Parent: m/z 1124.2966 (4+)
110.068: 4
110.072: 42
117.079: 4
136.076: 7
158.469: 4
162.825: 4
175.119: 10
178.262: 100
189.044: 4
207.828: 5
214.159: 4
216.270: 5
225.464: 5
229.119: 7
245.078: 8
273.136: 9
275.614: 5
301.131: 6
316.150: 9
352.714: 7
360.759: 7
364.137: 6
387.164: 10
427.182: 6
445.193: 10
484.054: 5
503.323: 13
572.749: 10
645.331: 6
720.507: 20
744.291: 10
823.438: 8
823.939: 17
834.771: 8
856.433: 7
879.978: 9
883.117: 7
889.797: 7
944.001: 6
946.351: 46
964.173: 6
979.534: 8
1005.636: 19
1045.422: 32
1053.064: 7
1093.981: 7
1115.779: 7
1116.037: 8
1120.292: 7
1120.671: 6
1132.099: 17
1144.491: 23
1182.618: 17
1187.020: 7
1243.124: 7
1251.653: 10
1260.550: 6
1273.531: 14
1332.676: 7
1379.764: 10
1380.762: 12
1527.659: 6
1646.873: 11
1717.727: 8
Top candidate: RDDNNESDVVESLDEIYHTGTFAQIHEMQDLGDK[TMTpro]LR (0.99)
PTMs: a TMTpro tag on K34
Chemical formula: C184[13C]7H298N52[15N]2O69S
Precursor mass error: +4.6 ppm
From protein: Lon protease homolog, mitochondrial (Lonp1, Q8CGK3)
Protein positions: 158-193
Organism: Mus musculus
Observed mass: 4493.157 Da
Residues whose order the peaks leave open: R1-D3, N4-E6, S7-D8, S12-E15, Y17-H18, G20-T21, H26-E27, M28-Q29, L31-D33, K34-L35
Explained peaks: Imm-H (110.072); Imm-Y (136.076); y1 (175.119); internal VE (229.119); internal DE (245.078); internal YH-CO (273.136); internal YH (301.131); internal VES (316.150); y3 2+ (360.759); b6-NH3 2+ (364.137); b3 (387.164); internal ESLD (445.193); y6 2+ (503.323); b10 2+ (572.749); y3 (720.507); b6 (744.291); y11 2+ (823.438); y12 2+ (879.978); y13 2+ (944.001); b8 (946.351); y14 2+ (979.534); y6 (1005.636); b9 (1045.422); y15 2+ (1053.064); y7 (1120.671); y17 2+ (1132.099); b10 (1144.491); y18 2+ (1182.618); b21-NH3 2+ (1187.020); b22-NH3 2+ (1260.550); b11 (1273.531); y20 2+ (1332.676); y9 (1379.764); y9 isotope (1380.762); b15 (1717.727)

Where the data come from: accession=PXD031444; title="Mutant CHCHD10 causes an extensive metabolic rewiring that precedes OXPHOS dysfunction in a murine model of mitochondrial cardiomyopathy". Sample: Mus musculus. The protease here was trypsin. Instrument used: Orbitrap Fusion Lumos. Fragmentation used: HCD.